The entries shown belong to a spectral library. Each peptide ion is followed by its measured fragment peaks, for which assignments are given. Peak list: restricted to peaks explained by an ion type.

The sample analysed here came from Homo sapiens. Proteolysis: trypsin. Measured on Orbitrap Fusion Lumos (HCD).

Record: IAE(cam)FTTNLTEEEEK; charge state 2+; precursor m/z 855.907
147.113 36 y1
157.133 22 a2
185.128 26 b2
329.184 16 internal TNL
371.193 87 b3
516.230 15 y4-H2O
534.243 27 y4
663.287 25 y5
764.333 48 y6
877.417 36 y7
991.455 36 y8
1092.513 72 y9
1193.553 88 y10
1340.623 100 y11
1597.727 15 y13
Posterior probability: 90%

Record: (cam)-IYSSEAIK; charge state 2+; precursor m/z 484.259
129.102 14 y1-H2O
130.086 6 y1-NH3
136.075 19 Y immonium
143.117 100 a1
147.112 12 y1
171.112 2 b1
201.086 2 internal EA
260.197 7 y2
288.119 3 internal SEA
304.113 3 internal SSE
306.181 24 a2
331.234 7 y3
334.176 4 b2
375.151 14 internal SSEA
475.252 2 precursor-H2O^2
547.309 6 y5
634.342 51 y6
779.392 3 y7-H2O
797.406 46 y7
Posterior probability: 85%